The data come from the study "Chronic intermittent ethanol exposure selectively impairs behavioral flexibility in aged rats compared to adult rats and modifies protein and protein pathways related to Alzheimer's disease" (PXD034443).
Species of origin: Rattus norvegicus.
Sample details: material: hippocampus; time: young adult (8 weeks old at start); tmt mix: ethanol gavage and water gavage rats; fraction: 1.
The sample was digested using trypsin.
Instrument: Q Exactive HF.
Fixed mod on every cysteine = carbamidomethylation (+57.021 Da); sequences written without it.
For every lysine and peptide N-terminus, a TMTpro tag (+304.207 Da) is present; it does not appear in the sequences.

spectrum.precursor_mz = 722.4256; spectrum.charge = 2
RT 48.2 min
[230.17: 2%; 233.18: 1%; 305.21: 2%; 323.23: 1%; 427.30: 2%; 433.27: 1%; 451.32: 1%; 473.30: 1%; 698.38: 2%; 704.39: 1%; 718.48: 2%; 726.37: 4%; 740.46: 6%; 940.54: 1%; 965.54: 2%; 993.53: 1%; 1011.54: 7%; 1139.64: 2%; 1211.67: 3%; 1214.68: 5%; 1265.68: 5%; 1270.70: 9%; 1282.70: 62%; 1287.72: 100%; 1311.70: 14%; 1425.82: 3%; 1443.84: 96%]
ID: QAAEGPLK plus a sodium ion in place of a proton (+21.982 Da), site not determined
Estimated confidence: possible, 40%
Runners-up: another sequence or form (possible, 60%)
Interpreted peaks: 451.32 is y1+, 718.48 is y4+, 940.54 is y6+, 433.27 is b1+, 726.37 is b4+, 993.53 is b7+, 698.38 is a4+, 965.54 is a7+, 1443.84 is precursor+, 305.21 is whole tag